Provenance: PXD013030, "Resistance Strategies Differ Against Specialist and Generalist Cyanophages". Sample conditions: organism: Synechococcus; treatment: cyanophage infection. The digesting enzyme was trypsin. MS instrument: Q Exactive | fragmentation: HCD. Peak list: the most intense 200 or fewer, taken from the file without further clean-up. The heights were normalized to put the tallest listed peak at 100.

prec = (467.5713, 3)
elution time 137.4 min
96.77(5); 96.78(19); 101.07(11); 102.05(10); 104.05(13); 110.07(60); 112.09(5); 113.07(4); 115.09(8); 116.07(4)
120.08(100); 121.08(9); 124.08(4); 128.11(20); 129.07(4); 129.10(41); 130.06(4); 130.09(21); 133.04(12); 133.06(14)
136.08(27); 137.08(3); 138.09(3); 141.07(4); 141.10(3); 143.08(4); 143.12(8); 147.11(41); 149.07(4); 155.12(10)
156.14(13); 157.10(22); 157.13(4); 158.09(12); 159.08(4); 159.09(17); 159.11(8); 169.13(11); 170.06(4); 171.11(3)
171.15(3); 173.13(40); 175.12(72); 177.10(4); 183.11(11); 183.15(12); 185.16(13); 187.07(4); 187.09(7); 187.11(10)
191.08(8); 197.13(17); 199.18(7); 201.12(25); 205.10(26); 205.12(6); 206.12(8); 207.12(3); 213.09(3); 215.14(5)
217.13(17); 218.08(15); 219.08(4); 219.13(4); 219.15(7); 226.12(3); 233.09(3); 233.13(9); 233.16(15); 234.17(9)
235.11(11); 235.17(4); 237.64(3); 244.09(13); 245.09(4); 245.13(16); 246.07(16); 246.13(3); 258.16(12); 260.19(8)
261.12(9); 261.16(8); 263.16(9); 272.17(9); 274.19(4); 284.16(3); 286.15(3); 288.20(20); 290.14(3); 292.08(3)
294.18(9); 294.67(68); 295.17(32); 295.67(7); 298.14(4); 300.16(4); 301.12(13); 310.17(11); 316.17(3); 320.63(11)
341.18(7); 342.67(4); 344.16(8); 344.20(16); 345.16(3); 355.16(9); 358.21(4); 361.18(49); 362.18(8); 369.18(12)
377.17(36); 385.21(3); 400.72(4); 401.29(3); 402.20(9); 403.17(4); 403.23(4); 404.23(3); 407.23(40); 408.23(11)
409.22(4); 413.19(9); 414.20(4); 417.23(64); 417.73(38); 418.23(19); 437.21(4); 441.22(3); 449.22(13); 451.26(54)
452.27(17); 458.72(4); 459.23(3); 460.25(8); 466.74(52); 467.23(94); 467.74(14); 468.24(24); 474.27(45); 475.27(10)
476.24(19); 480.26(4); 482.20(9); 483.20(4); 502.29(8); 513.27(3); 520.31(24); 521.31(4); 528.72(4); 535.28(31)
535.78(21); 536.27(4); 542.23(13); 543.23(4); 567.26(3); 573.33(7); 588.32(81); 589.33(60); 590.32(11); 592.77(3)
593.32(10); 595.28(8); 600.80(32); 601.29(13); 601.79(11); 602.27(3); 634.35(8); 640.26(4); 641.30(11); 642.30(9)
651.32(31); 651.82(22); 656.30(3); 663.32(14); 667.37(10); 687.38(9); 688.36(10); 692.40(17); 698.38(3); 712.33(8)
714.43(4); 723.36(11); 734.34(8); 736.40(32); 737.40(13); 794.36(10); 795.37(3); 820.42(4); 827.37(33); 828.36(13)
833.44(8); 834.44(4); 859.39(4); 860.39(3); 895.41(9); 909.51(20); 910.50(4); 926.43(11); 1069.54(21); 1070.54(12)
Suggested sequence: VTMC(cam)GK(cam)FLPYK
How sure: likely
Ion assignments: {"104.05": "immonium M", "120.08": "immonium F", "121.08": "immonium F isotope", "129.10": "y1-H2O", "130.09": "y1-NH3", "133.04": "immonium C(cam)", "136.08": "immonium Y", "137.08": "immonium Y isotope", "147.11": "y1", "173.13": "a2", "183.11": "b2-H2O", "201.12": "b2", "310.17": "y2", "358.21": "int(FLP)", "403.17": "int(C(cam)GK(cam))", "407.23": "y3", "408.23": "y3 isotope", "520.31": "y4", "521.31": "y4 isotope", "535.28": "y8 2+", "535.78": "y8 2+ isotope", "536.27": "y8 2+ 2nd isotope", "600.80": "y9 2+", "651.32": "y10 2+", "651.82": "y10 2+ isotope", "667.37": "y5", "734.34": "b6", "909.51": "y7", "1069.54": "y8", "1070.54": "y8 isotope"}